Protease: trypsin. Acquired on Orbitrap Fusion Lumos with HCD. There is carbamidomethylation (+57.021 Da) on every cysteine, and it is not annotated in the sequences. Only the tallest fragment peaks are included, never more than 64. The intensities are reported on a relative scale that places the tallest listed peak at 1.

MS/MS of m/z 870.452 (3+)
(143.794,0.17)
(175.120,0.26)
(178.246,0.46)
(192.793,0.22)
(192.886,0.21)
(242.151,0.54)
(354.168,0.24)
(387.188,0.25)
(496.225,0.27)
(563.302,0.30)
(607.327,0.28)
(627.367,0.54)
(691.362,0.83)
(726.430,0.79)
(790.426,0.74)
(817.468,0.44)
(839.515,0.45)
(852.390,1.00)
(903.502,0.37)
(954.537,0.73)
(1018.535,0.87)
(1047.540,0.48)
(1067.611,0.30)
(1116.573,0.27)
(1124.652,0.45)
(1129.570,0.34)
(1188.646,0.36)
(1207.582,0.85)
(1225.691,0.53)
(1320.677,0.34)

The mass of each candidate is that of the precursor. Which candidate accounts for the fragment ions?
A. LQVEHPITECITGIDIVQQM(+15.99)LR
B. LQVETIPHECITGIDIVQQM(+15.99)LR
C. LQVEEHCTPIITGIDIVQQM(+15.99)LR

It is A, LQVEHPITECITGIDIVQQM(+15.99)LR. Matched ions (b and y): 13 for A, 11 for B and 10 for C.

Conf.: firm
Peaks accounted for: 175.120 y1; 242.151 b2; 387.188 int. TGID; 563.302 y4; 607.327 b5; 691.362 y5; 726.430 y6-CH4SO; 790.426 y6; 817.468 b7; 839.515 y7-CH4SO; 903.502 y7; 954.537 y8-CH4SO; 1018.535 y8; 1047.540 b9; 1124.652 y10-CH4SO; 1188.646 y10; 1207.582 b10; 1225.691 y11-CH4SO; 1320.677 b11